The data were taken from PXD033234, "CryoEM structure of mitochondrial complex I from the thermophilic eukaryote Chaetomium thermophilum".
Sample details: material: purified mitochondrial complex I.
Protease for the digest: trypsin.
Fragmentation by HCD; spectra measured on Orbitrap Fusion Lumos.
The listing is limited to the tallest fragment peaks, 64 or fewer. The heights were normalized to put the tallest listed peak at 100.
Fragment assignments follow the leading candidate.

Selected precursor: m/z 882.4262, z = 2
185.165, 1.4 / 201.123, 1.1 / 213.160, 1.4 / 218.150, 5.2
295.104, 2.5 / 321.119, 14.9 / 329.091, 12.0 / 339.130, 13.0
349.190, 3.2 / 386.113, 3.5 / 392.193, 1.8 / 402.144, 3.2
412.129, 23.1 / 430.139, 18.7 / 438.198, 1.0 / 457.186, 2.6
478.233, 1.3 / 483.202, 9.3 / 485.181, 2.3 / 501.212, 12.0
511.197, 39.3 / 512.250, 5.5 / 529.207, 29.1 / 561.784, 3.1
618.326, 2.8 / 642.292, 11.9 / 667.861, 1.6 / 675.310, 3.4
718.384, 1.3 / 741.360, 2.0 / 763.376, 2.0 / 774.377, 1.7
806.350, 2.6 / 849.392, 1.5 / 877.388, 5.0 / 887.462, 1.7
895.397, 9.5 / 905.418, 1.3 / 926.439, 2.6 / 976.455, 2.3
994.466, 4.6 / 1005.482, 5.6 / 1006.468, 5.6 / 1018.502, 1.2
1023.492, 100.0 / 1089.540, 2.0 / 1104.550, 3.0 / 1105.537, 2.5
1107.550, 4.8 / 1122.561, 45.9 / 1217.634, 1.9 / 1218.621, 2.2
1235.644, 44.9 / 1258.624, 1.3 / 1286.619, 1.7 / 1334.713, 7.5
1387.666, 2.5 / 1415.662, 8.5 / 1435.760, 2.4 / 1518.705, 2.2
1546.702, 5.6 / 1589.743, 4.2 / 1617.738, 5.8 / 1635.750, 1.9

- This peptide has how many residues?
  The peptide is 15 residues long.

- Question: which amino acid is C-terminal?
  K = lysine.

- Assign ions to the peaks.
    218.150 y(2)
  349.190 y(3)
  478.233 y(4)
  763.376 y(6)
  926.439 y(7)
  1023.492 y(8)
  512.250 y(8)(2+)
  1122.561 y(9)
  561.784 y(9)(2+)
  1235.644 y(10)
  618.326 y(10)(2+)
  1334.713 y(11)
  667.861 y(11)(2+)
  1435.760 y(12)
  718.384 y(12)(2+)
  329.091 b(3)
  430.139 b(4)
  529.207 b(5)
  642.292 b(6)
  741.360 b(7)
  1286.619 b(11)
  1415.662 b(12)
  1546.702 b(13)
  1617.738 b(14)
  201.123 y(2)-NH3
  1005.482 y(8)-H2O
  1006.468 y(8)-NH3
  1104.550 y(9)-H2O
  1105.537 y(9)-NH3
  1217.634 y(10)-H2O
  1218.621 y(10)-NH3
  412.129 b(4)-H2O
  511.197 b(5)-H2O
  402.144 a(4)
  501.212 a(5)
  1258.624 a(11)
  1387.666 a(12)
  1518.705 a(13)
  1589.743 a(14)
  185.165 internal-VI-CO
  213.160 internal-VI
  675.310 internal-PYREE
  806.350 internal-PYREEM

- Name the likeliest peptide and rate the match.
  1. (-17.03)-QGC(+57.02)TVIVPYREEMAK | very strong, 99%